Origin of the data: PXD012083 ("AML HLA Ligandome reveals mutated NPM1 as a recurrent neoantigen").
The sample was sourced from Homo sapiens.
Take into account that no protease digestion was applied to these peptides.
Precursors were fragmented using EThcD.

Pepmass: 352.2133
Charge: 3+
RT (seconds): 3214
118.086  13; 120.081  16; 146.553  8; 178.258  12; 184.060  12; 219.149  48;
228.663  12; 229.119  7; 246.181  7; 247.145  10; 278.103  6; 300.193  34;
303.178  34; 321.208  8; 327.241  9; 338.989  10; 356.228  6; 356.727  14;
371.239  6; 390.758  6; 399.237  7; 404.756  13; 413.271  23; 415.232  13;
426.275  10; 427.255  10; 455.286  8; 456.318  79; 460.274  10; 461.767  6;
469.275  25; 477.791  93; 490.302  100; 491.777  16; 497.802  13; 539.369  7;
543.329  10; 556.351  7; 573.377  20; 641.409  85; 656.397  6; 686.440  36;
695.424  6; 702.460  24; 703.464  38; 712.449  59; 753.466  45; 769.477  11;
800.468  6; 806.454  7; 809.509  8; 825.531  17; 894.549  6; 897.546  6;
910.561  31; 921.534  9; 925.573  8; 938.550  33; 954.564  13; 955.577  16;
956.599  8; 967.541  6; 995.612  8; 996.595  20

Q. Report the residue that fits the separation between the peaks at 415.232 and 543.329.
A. Between the peaks lies a gap of 128.097, matching lysine (K), for which the residue mass is 128.095.

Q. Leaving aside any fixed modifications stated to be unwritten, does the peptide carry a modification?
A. None to report.

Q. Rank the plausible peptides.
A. ERIPKALEV
How sure: confident

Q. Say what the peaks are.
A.
c8^2+	477.791
c5	641.409
c6	712.449
z7	753.466
c2	303.178
b8^2+	469.275
c7^2+	413.271
c7	825.531
c6^2+	356.727
b7^2+	404.756
y1	118.086
z4	415.232
c8	954.564
y7	769.477
z5	543.329
b8-H2O^2+	460.274
c5^2+	321.208
z8^2+	455.286
y8	925.573
y2-H2O	229.119
b3	399.237
a3	371.239
y6	656.397
b6	695.424

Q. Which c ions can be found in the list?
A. c2, c5, c6, c7 and c8.

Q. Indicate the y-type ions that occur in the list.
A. y1, y6, y7 and y8.

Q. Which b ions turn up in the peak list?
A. b3, b6, b7 and b8.

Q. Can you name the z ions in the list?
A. z4, z5, z7 and z8.